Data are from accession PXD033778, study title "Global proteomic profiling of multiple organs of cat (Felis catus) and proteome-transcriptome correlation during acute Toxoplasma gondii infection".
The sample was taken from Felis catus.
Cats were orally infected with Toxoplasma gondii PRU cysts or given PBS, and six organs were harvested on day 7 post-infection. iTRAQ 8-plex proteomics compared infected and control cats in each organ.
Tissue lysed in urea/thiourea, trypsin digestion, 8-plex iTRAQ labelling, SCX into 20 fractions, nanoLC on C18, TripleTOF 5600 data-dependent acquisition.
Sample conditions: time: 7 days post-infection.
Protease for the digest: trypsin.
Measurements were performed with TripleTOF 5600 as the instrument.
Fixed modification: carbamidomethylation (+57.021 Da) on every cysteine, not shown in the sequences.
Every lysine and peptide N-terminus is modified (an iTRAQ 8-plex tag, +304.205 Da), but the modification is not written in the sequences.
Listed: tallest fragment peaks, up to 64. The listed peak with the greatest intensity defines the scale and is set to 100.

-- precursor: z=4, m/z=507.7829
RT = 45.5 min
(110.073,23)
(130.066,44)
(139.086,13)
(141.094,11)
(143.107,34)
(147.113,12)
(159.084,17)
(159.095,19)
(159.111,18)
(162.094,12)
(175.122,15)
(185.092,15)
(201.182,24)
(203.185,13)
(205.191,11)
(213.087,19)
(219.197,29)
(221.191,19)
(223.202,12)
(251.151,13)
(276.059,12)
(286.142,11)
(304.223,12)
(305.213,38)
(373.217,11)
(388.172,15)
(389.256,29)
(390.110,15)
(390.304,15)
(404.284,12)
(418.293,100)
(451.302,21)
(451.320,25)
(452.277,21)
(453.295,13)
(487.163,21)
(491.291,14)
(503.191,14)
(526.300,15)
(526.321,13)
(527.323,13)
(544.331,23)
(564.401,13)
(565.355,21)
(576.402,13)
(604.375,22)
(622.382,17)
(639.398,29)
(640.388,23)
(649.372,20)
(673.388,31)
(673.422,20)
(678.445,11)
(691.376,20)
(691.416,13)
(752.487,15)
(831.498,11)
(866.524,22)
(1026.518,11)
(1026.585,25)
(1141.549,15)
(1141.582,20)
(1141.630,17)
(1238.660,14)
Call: LWSVPDCNLLHTLR
Confidence: 99%
Calculated monoisotopic mass: 2027.0929 Da
Share of listed intensity explained: 39%
Backbone bonds with an ion: 11 of 13
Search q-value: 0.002
Source protein: Pre-mRNA splicing tri-snRNP complex factor PRPF4 (PRPF4, A0ABI7XRI9)
Residues whose order the peaks leave open: D6-C7, T12-L13
Peak identities: b1 (418.293), whole tag (305.213), b3-H2O (673.388), y3 (389.256), y5 (639.398), immonium H (110.073), y7 (866.524), b2 (604.375), int PDCN (487.163), y9 (1141.582), immonium W (159.095), y5-NH3 (622.382), y6 (752.487), int DCN (390.110), y1 (175.122), a1 (390.304), y4 (526.300), y10 (1238.660), int DCNL (503.191), b3 (691.416)